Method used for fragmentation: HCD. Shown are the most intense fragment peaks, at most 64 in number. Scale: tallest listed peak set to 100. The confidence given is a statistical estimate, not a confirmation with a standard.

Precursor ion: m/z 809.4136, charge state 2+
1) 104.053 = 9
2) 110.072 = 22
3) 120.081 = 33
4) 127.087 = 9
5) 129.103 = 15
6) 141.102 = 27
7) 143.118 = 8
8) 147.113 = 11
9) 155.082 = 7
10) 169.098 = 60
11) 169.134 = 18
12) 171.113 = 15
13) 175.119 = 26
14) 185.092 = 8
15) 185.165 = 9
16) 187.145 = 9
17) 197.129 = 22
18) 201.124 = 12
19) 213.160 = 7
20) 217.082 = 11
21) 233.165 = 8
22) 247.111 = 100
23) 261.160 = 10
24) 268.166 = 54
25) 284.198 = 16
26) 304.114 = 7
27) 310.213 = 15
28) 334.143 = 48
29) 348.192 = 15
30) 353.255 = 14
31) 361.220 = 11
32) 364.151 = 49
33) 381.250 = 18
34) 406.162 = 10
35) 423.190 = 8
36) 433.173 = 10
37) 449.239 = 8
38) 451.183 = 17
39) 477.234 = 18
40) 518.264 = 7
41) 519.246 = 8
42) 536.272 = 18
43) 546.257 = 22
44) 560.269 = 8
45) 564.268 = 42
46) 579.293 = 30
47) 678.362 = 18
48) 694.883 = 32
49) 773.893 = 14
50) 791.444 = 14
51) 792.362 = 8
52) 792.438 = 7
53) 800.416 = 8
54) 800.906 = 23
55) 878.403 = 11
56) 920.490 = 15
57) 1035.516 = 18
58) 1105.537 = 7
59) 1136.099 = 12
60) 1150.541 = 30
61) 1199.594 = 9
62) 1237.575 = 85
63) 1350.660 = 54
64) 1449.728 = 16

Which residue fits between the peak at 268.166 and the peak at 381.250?
Difference 113.084, in line with leucine or isoleucine (L/I) (residue mass 113.084).

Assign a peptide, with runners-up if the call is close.
APVLSDDELVSMSVR - almost certain

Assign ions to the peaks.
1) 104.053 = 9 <Imm-M>
2) 110.072 = 22 <none>
3) 120.081 = 33 <none>
4) 127.087 = 9 <none>
5) 129.103 = 15 <none>
6) 141.102 = 27 <a2>
7) 143.118 = 8 <none>
8) 147.113 = 11 <none>
9) 155.082 = 7 <none>
10) 169.098 = 60 <b2>
11) 169.134 = 18 <internal PV-CO>
12) 171.113 = 15 <none>
13) 175.119 = 26 <y1>
14) 185.092 = 8 <none>
15) 185.165 = 9 <internal VL-CO>
16) 187.145 = 9 <none>
17) 197.129 = 22 <internal PV>
18) 201.124 = 12 <internal LS>
19) 213.160 = 7 <internal VL>
20) 217.082 = 11 <none>
21) 233.165 = 8 <none>
22) 247.111 = 100 <none>
23) 261.160 = 10 <none>
24) 268.166 = 54 <b3>
25) 284.198 = 16 <none>
26) 304.114 = 7 <none>
27) 310.213 = 15 <internal PVL>
28) 334.143 = 48 <none>
29) 348.192 = 15 <none>
30) 353.255 = 14 <a4>
31) 361.220 = 11 <y3>
32) 364.151 = 49 <none>
33) 381.250 = 18 <b4>
34) 406.162 = 10 <none>
35) 423.190 = 8 <none>
36) 433.173 = 10 <none>
37) 449.239 = 8 <none>
38) 451.183 = 17 <none>
39) 477.234 = 18 <none>
40) 518.264 = 7 <y9²⁺>
41) 519.246 = 8 <none>
42) 536.272 = 18 <none>
43) 546.257 = 22 <none>
44) 560.269 = 8 <none>
45) 564.268 = 42 <none>
46) 579.293 = 30 <y5>
47) 678.362 = 18 <y6>
48) 694.883 = 32 <none>
49) 773.893 = 14 <y14²⁺>
50) 791.444 = 14 <y7>
51) 792.362 = 8 <none>
52) 792.438 = 7 <none>
53) 800.416 = 8 <none>
54) 800.906 = 23 <prec-NH3²⁺>
55) 878.403 = 11 <none>
56) 920.490 = 15 <y8>
57) 1035.516 = 18 <y9>
58) 1105.537 = 7 <none>
59) 1136.099 = 12 <none>
60) 1150.541 = 30 <y10>
61) 1199.594 = 9 <none>
62) 1237.575 = 85 <y11>
63) 1350.660 = 54 <y12>
64) 1449.728 = 16 <y13>

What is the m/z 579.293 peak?
The peak at m/z 579.293 is assigned to y5, which represents the last 5 residues (SMSVR), charge 1+.

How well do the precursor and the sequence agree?
Since the calculated m/z is 809.4113, the error works out to +2.9 ppm.

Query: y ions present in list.
y1, y3, y5, y6, y7, y8, y9, y10, y11, y12, y13 and y14.